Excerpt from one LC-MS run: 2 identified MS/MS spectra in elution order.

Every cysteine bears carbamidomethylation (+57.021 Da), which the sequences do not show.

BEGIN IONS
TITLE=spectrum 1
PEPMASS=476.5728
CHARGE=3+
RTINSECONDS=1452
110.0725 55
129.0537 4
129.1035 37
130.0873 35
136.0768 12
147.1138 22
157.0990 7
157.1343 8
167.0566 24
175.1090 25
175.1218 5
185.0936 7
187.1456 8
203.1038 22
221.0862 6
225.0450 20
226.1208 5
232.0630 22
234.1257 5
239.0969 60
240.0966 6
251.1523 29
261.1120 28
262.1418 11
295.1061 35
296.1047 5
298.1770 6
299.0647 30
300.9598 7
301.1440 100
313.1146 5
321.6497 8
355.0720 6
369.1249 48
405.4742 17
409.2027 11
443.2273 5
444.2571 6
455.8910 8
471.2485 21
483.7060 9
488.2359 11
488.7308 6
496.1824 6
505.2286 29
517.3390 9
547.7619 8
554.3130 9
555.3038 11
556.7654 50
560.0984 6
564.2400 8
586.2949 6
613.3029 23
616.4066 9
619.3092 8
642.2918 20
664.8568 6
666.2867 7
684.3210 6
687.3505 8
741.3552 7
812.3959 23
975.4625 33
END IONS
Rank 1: TTLHYAVHNEDK, near certain
Mods: none
Monoisotopic mass: 1426.6841 Da
Backbone bonds with an ion: 9 of 11
Peak labels: imm(H) (110.0725) | y1-H2O (129.1035) | y1-NH3 (130.0873) | imm(Y) (136.0768) | y1 (147.1138) | a2 (175.1090) | b2-H2O (185.0936) | b2 (203.1038) | y2 (262.1418) | b3-H2O (298.1770) | y5(2+) (321.6497) | y8(2+) (488.2359) | HNED internal (496.1824) | y4 (505.2286) | y9-H2O(2+) (547.7619) | y9(2+) (556.7654) | y10(2+) (613.3029) | y5 (642.2918) | b6 (687.3505) | y6 (741.3552) | y7 (812.3959) | y8 (975.4625)

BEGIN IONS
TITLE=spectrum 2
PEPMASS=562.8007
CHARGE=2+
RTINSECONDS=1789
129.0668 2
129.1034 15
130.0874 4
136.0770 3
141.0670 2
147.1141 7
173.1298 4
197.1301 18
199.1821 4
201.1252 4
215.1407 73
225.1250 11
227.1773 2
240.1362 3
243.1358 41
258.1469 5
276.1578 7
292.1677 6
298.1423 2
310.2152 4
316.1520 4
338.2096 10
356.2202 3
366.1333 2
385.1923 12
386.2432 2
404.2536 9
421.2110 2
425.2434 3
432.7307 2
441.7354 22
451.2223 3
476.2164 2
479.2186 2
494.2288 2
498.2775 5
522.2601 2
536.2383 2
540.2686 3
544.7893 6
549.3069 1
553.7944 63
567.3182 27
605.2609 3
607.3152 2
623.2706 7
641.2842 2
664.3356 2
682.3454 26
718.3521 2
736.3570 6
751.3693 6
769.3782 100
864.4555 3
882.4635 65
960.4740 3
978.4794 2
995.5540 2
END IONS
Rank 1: Q(deam)LLSDYKEK, near certain
Mods: deamidation on Q1
Monoisotopic mass: 1123.5761 Da
Backbone bonds with an ion: 8 of 8
Peak labels: y1-H2O (129.1034) | y1-NH3 (130.0874) | imm(Y) (136.0770) | y1 (147.1141) | LS-CO internal (173.1298) | LL-CO internal (199.1821) | LS internal (201.1252) | a2 (215.1407) | b2-H2O (225.1250) | LL internal (227.1773) | b2 (243.1358) | y2-H2O (258.1469) | y2 (276.1578) | YK internal (292.1677) | LSD-H2O internal (298.1423) | LSD internal (316.1520) | b3-H2O (338.2096) | b3 (356.2202) | SDY internal (366.1333) | y6(2+) (385.1923) | y3-H2O (386.2432) | y3 (404.2536) | YKE internal (421.2110) | b4-H2O (425.2434) | y7-H2O(2+) (432.7307) | y7(2+) (441.7354) | LSDY internal (479.2186) | SDYK internal (494.2288) | y8(2+) (498.2775) | DYKE internal (536.2383) | b5-H2O (540.2686) | y4-H2O (549.3069) | prec-H2O(2+) (553.7944) | y4 (567.3182) | y5-H2O (664.3356) | y5 (682.3454) | y6-H2O (751.3693) | y6 (769.3782) | y7-H2O (864.4555) | y7 (882.4635) | b8-H2O (960.4740) | b8 (978.4794) | y8 (995.5540)

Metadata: The sample was prepared from Homo sapiens. Frag. method: HCD.